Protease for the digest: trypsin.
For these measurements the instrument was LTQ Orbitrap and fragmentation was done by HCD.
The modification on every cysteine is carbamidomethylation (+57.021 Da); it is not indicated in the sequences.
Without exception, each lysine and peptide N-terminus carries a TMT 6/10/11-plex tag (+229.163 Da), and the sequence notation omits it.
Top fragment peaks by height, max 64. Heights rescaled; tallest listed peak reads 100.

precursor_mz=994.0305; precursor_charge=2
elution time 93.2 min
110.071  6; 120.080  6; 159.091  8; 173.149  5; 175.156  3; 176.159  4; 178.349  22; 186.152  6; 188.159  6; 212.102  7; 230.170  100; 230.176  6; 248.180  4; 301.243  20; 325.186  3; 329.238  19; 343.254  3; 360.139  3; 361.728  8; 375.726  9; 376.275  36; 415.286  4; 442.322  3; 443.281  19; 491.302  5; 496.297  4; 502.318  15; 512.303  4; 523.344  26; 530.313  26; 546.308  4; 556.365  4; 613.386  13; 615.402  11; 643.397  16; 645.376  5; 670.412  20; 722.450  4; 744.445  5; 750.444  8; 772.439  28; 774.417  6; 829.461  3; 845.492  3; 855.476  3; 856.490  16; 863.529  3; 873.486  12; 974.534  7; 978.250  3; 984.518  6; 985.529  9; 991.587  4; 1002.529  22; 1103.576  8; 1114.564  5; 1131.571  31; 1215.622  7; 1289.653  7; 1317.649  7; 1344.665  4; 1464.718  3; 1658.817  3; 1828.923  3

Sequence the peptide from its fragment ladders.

Precursor m/z = 994.0305, charge = 2+, neutral mass = 1986.046 Da.

y ions, from the C-terminus, starting at water plus a proton (19.018):
y1 376.275: +357.257 = K(+229.16)
y2 523.344: +147.069 = F
y3 670.412: +147.068 = F
y4 856.490: +186.078 = W
y5 985.529: +129.039 = E
y7 1215.622: +230.093 = a gap consistent with E + T, or M + V
y8 1344.665: +129.043 = E
y(n) 1658.817: +314.152 = a gap consistent with Q + W
Delta (MH+ - last y): 328.24 = V with the terminal +229.16

b series, read from the N-terminus, beginning at a proton (1.007):
b1 329.238: +328.231 = V with the terminal +229.16
b2 443.281: +114.043 = N
b3 530.313: +87.032 = S
b4 643.397: +113.084 = L/I
b5 772.439: +129.042 = E
b6 873.486: +101.047 = T
b7 1002.529: +129.043 = E
b8 1131.571: +129.042 = E
b9 1317.649: +186.078 = W
b10 1464.718: +147.069 = F
Beyond the last b ion, up to the whole peptide (MH+, less water): 504.33 = a gap consistent with F + K(+229.16)

The peptide assignment is VNSLETEEWFFK, for which the calculated mass is 1986.050 Da. Note that the steps do not separate L from I.

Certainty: 99%
Assigned peaks: y1 (376.275) | y2 (523.344) | y3 (670.412) | y4 (856.490) | y5 (985.529) | y7 (1215.622) | y8 (1344.665) | y11 (1658.817) | b1 (329.238) | b2 (443.281) | b3 (530.313) | b4 (643.397) | b5 (772.439) | b6 (873.486) | b7 (1002.529) | b8 (1131.571) | b9 (1317.649) | b10 (1464.718) | b3-H2O (512.303) | b6-H2O (855.476) | b7-H2O (984.518) | a1 (301.243) | a2 (415.286) | a3 (502.318) | a4 (615.402) | a5 (744.445) | a6 (845.492) | a7 (974.534) | a8 (1103.576) | a9 (1289.653) | ETE internal (360.139) | imm(F) (120.080) | imm(W) (159.091) | cleaved tag (230.170)
Likely interfering peptide: IVNGHLQPNLVDLCASVAELDDK (3+), giving b2 (442.322) | y2 (491.302) | b3 (556.365) | b4 (613.386) | b5 (750.444) | b6 (863.529) | b7 (991.587)